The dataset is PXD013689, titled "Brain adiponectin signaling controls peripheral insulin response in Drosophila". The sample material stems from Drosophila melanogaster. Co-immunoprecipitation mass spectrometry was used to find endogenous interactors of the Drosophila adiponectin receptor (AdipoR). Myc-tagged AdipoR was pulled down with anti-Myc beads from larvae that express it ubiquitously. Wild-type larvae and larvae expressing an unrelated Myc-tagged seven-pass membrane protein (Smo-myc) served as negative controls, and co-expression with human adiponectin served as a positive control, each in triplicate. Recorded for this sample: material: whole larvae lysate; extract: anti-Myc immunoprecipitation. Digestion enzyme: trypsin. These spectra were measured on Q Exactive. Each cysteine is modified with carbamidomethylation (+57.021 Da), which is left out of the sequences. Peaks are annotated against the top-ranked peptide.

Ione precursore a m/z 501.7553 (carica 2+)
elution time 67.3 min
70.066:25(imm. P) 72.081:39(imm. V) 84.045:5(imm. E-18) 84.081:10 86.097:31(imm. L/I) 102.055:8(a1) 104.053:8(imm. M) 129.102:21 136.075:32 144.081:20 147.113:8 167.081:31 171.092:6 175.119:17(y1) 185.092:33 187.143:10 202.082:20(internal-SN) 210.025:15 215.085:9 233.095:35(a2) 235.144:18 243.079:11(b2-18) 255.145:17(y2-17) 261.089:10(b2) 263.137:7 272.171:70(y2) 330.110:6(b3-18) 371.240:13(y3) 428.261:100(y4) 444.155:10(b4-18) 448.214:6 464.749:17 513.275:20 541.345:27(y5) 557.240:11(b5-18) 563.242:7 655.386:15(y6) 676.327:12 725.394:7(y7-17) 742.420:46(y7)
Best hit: EMSNLGVPR (0.99)
Explained intensity: 66%
Bonds covered: 7 of 8
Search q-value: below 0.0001
Stretches of unproven order: E1-M2